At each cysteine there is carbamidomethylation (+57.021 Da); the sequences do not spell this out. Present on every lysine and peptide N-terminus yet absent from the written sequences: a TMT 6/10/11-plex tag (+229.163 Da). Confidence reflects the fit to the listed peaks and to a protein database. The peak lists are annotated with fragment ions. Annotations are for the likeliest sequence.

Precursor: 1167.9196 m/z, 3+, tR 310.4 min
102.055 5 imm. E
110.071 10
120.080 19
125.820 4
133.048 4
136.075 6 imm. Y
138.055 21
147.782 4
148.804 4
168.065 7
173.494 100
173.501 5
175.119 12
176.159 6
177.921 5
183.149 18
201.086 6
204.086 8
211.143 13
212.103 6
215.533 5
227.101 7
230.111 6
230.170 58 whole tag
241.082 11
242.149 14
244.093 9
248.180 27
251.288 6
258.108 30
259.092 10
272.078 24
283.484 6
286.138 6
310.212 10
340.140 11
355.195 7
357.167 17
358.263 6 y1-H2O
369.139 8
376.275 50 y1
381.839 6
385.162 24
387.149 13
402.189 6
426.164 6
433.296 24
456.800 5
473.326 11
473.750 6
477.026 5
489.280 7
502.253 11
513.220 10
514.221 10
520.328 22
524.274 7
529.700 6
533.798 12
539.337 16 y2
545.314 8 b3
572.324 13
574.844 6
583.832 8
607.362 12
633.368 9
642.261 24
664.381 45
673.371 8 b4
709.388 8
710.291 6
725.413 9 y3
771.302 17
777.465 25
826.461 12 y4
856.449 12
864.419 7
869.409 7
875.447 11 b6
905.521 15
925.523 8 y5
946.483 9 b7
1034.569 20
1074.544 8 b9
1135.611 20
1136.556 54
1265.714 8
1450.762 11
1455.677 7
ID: SEVQAMAGASATLNCEVAQAQTEVTWYK
Confidence: fairly high
Molecular formula: C145[13C]8H243N37[15N]2O50S2
Theoretical neutral mass: 3500.7322 Da
Backbone bonds with an ion: 10 of 27

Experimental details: Organism of origin: Sus scrofa domesticus. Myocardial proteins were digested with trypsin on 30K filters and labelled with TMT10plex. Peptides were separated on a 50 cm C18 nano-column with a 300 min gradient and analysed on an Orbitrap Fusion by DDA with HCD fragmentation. Sample conditions: strain: Large White; material: myocardial tissue. The proteins underwent trypsin digestion. Which instrument and fragmentation? Orbitrap Fusion and HCD.